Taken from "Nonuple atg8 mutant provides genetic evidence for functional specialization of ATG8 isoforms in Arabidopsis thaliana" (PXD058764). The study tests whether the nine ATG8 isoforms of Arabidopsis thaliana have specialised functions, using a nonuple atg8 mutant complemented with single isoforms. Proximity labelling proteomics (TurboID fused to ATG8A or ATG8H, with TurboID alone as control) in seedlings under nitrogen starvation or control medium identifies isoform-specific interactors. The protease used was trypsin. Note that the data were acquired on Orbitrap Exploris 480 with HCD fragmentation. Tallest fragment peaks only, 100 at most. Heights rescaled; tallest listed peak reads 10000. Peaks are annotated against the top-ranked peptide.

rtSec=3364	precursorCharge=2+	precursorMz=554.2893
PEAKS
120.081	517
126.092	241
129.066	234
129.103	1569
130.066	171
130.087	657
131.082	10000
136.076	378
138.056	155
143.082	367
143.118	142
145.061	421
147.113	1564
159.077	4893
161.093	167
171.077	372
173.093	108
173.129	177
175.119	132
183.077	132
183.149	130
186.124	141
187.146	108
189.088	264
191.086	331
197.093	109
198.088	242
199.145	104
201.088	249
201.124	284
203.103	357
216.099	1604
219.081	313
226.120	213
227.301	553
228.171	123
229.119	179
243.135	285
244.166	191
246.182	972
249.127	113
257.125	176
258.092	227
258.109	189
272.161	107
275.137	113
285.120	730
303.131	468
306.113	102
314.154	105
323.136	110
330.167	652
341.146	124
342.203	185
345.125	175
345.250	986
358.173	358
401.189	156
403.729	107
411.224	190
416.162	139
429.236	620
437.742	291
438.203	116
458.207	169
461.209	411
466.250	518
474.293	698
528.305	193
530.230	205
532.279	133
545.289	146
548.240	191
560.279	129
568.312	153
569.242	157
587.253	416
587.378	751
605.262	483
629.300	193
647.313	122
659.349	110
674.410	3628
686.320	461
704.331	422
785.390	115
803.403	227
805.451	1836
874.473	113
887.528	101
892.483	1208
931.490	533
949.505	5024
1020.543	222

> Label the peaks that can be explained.
y1 +K	147.11
y2 +V	246.18
y3 +V	345.25
y4 +E	474.29
y5 +L	587.38
y6 +S	674.41
y7 +M	805.45
y8 +S	892.48
y9 +G	949.51
y10 +A	1020.54
b2 +SA	159.08
b3 +G	216.10
b4 +S	303.13
y1-H2O	129.10
y1-NH3	130.09
y2-H2O	228.17
y8-H2O	874.47
y8-H2O++	437.74
y9-H2O	931.49
y9-H2O++	466.25
b3-H2O	198.09
b4-H2O	285.12
b5-H2O	416.16
a2	131.08
a4	275.14
prec-H2O++	545.29
int(AG)	129.07
int(GS)	145.06
int(SL-CO)	173.13
int(SM-CO)	191.09
int(VV)	199.15
int(SL)	201.12
int(SM)	219.08
int(EV)	229.12
int(LE)	243.14
int(SMS)	306.11
int(SLE)	330.17
int(LEV)	342.20
int(SLEV)	429.24
int(MSLE)	461.21

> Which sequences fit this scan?
SAGSMSLEVVK
Probability: 0.99
Next best: -

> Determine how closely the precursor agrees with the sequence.
That is an error of -0.1 ppm, since the calculated m/z is 554.2894.

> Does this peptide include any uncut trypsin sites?
Missed cleavages: none.